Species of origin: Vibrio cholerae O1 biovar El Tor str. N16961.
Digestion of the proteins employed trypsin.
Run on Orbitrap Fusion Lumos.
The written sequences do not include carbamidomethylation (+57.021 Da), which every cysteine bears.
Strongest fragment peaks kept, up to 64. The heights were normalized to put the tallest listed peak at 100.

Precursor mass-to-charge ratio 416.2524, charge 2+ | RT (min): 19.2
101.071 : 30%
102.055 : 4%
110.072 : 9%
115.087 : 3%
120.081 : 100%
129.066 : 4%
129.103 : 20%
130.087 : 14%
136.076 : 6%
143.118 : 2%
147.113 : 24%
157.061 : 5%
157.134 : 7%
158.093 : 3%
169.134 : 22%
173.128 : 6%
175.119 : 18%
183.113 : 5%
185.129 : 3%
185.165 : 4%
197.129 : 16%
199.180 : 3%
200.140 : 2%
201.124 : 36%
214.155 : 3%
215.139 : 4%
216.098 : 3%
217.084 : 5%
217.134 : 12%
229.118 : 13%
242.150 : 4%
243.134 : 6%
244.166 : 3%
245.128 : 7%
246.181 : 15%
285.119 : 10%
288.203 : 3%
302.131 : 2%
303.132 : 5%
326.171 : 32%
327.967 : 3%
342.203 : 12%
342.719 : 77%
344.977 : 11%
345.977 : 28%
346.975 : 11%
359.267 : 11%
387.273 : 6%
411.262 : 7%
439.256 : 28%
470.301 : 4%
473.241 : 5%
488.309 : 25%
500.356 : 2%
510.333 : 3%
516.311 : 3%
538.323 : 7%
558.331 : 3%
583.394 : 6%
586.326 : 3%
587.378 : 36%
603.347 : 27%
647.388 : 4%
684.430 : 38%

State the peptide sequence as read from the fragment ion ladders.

For the precursor at m/z 416.2524 in charge state 2+, the neutral mass is 830.490 Da.

y ladder, read from the C-terminal end, beginning with water plus a proton (19.018):
y1 147.113: +128.095 = K
y2 246.181: +99.068 = V
y3 359.267: +113.086 = L/I
y4 488.309: +129.042 = E
y5 587.378: +99.069 = V
y6 684.430: +97.052 = P
From the last y ion to the intact peptide (MH+): 147.07 = F

Take a proton (1.007) as the start and read the b series from the N-terminus:
b2 245.128: +244.121 = a gap that could be F + P, or L/I + M
b4 473.241: +228.113 = a gap that could be D + L/I, or E + V, or M + P
b5 586.326: +113.085 = L/I
Subtract the last b ion from the whole peptide (MH+, less water): 227.16 = a gap that could be K + V

Answer: the peptide is FPVEIVK, with calculated mass 830.490 Da. The steps do not tell L from I, so the letters chosen there are not shown by the ladders.

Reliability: very strong
Annotation: [(147.113, "y1"), (246.181, "y2"), (359.267, "y3"), (488.309, "y4"), (587.378, "y5"), (684.430, "y6"), (342.719, "y6++"), (245.128, "b2"), (473.241, "b4"), (586.326, "b5"), (129.103, "y1-H2O"), (130.087, "y1-NH3"), (470.301, "y4-H2O"), (217.134, "a2"), (558.331, "a5"), (169.134, "int(PV-CO)"), (197.129, "int(PV)"), (201.124, "int(VE-CO)"), (215.139, "int(EI-CO)"), (229.118, "int(VE)"), (243.134, "int(EI)"), (326.171, "int(PVE)"), (342.203, "int(VEI)"), (439.256, "int(PVEI)"), (538.323, "int(PVEIV)"), (102.055, "imm. E"), (120.081, "imm. F")]